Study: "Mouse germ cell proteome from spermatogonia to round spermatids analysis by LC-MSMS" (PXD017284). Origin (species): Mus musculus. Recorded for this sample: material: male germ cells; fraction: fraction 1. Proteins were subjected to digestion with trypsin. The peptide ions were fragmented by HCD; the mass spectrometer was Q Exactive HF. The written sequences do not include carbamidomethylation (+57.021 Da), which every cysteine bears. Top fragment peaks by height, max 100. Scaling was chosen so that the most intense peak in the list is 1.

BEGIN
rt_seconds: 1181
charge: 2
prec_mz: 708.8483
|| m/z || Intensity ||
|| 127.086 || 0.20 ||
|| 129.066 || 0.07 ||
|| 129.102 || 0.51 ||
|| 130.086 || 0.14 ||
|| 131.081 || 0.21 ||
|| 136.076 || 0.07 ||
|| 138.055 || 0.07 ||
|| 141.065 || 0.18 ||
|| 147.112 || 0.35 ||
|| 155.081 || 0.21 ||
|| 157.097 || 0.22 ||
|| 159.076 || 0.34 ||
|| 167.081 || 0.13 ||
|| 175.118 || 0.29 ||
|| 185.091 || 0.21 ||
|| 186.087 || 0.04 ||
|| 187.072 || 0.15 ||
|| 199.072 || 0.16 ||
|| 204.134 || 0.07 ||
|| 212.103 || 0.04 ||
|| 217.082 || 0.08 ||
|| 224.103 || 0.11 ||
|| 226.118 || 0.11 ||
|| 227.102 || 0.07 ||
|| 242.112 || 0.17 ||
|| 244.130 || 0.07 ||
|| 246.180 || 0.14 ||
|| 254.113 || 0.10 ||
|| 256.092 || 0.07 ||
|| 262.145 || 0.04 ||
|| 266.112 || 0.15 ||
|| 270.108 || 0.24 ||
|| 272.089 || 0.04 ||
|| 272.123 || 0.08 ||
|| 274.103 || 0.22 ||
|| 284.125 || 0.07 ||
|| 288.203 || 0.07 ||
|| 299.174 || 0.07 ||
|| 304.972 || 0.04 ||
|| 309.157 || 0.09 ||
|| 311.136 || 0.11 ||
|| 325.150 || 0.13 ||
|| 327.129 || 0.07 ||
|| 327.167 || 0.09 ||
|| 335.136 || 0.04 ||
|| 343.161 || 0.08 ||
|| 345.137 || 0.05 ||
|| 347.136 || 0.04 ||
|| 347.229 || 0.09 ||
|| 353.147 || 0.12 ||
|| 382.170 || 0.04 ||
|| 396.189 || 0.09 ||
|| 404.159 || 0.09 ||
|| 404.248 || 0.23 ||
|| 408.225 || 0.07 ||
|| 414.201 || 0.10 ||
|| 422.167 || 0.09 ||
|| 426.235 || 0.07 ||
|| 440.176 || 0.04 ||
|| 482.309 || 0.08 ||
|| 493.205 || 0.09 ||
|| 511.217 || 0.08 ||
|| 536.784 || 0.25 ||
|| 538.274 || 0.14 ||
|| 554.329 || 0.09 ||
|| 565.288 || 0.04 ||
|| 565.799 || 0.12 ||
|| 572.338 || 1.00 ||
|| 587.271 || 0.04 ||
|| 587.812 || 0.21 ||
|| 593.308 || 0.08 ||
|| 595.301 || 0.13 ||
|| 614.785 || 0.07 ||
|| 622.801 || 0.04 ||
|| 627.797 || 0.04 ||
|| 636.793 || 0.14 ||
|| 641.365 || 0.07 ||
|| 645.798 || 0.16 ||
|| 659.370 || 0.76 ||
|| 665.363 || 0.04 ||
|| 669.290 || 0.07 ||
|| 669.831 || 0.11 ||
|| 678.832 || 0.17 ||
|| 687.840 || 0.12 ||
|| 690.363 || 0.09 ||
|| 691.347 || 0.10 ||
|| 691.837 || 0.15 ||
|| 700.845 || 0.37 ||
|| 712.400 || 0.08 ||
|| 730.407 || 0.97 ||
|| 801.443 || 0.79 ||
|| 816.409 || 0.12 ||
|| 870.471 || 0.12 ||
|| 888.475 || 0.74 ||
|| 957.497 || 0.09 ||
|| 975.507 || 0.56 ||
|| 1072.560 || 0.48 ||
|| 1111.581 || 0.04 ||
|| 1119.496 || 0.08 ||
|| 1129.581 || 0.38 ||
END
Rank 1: ASEGPSSAASPAGTVK (confidence 0.99)
Modified residues: none; Molecular formula: C58H97N17O24; Intensity explained: 71%; Backbone bonds with an ion: 13 of 15; Taxon: Mus musculus; Residues whose order the peaks leave open: A1-S2, P11-A12
Explained peaks:
y1: 147.112
y2: 246.180
y3: 347.229
y4: 404.248
y6: 572.338
y7: 659.370
y8: 730.407
y9: 801.443
y10: 888.475
y11: 975.507
y12: 1072.560
y12(2+): 536.784
y13: 1129.581
b2: 159.076
b4: 345.137
y1-18: 129.102
y1-17: 130.086
y6-18: 554.329
y7-18: 641.365
y8-18: 712.400
y10-18: 870.471
y11-18: 957.497
y13-18: 1111.581
b2-18: 141.065
b3-18: 270.108
b4-18: 327.129
b6-18: 511.217
a2: 131.081
internal-GP-28: 127.086
internal-AG: 129.066
internal-GP: 155.081
internal-PS-28: 157.097
internal-PS-18: 167.081
internal-PS: 185.091
internal-EG: 187.072
internal-SE-18: 199.072
internal-SE: 217.082
internal-GPS-18: 224.103
internal-PAG: 226.118
internal-GPS: 242.112
internal-PSS-18: 254.113
internal-SEG-18: 256.092
internal-EGP-18: 266.112
internal-PSS: 272.123
internal-SEG: 274.103
internal-EGP: 284.125
internal-AASP: 327.167
internal-PSSA: 343.161
internal-PAGTV: 426.235